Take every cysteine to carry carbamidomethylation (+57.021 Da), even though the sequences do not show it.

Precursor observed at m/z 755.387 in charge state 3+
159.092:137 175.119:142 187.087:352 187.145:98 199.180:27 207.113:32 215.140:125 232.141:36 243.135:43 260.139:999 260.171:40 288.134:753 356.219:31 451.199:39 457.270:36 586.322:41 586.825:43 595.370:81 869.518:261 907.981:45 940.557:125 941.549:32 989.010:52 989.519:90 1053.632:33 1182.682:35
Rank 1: TWYATEILDQRYEHILGR
Conf.: very likely
Modifications: none
Elemental formula: C103H154N28O30
Calculated monoisotopic mass: 2263.1386 Da
Explained intensity: 71%
Cleavages seen: 6 of 17
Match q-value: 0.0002
Residues whose order the peaks leave open: T1-W2, A4-D9, Q10-E13, H14-L16
Ion assignments:
- 175.119: y1 +R
- 232.141: y2 +G
- 595.370: y5 +HIL
- 586.322: y9²⁺
- 989.010: y16²⁺
- 288.134: b2 +TW
- 451.199: b3 +Y
- 260.139: a2
- 215.140: internal EI-CO
- 243.135: internal EI
- 356.219: internal EIL
- 457.270: internal TEIL
- 159.092: immonium W
- 586.825: y9²⁺ 13C
- 989.519: y16²⁺ 13C

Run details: This one is from Microbacterium sp. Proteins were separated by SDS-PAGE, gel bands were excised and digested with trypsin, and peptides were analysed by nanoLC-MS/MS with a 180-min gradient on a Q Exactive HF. The sample: strain: HG3. The proteins were cleaved with trypsin. The instrument used was Q Exactive HF.